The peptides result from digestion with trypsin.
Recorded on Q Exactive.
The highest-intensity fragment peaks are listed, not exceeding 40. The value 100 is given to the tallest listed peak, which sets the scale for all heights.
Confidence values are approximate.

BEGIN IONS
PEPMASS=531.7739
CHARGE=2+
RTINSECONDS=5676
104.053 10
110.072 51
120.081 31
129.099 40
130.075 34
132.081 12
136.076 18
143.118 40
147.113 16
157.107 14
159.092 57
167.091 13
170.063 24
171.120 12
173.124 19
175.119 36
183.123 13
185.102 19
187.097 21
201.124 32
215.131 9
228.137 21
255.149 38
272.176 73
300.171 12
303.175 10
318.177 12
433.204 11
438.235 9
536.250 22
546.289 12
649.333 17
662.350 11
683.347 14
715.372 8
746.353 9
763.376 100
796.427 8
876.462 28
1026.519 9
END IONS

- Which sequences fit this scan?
  #1 WINIMTER (confidence 99%)

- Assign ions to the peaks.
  {"imm. M": 104.053, "y1-H2O": 157.107, "imm. W": 159.092, "y1": 175.119, "a2": 272.176, "b2": 300.171, "y4": 536.250, "y5": 649.333, "y6-NH3": 746.353, "y6": 763.376, "y7": 876.462}

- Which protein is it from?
  Annexin A2 (ANXA2, P17785), residues 213 to 220 (shared; other genes: 1).

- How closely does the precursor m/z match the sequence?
  Calculated m/z: 531.7737; error: +0.4 ppm.